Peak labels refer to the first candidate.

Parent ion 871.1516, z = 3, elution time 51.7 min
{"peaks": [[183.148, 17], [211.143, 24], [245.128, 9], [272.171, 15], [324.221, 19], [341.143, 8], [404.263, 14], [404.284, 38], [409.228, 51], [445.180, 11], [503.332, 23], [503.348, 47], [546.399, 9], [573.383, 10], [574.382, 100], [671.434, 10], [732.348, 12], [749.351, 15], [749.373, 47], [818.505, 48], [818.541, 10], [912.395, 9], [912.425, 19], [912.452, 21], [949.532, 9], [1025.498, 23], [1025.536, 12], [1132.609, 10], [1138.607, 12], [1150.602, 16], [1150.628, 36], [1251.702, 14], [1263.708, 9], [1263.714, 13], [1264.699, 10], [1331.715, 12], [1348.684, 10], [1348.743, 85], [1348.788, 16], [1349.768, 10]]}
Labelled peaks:
272.171  y2
409.228  y3
749.373  y6
912.425  y7
1025.498  y8
1138.607  y9
1251.702  y10
1348.743  y11
404.284  b1
503.348  b2
574.382  b3
671.434  b4
818.505  b5
949.532  b6
1150.628  b8
1263.708  b9
732.348  y6-NH3
1331.715  y11-NH3
1132.609  b8-H2O
546.399  a3
183.148  internal-IP-CO
211.143  internal-IP
245.128  internal-PF
341.143  internal-PQD
Suggested sequence: [+304.2054]-VVAPFMSNIPLLLYPQDHPR
Reliability: 0.99
Mods: an iTRAQ 8-plex tag on the N-terminus
Backbone bonds with an ion: 15 of 19
Source protein: Prosaposin (Psap, Q61207)
Protein positions: 166-185
Neutral mass: 2610.433 Da
Residues whose order the peaks leave open: S7-N8, P15-D17, P19-R20

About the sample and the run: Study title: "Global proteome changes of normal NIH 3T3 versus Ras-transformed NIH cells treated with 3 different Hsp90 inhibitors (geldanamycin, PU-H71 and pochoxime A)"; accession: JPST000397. The sample was taken from Mus musculus. Sample details: material: cultured fibroblast cells; time: 24 h treatment; medium: DMEM with 10% fetal bovine serum; mixed in run: normal NIH-3T3 and Ras-transformed NIH-3T3 cells treated with vehicle (DMSO), geldanamycin, PU-H71 or pochoxime A. Protease for the digest: trypsin. What were the spectra measured on? TripleTOF 5600.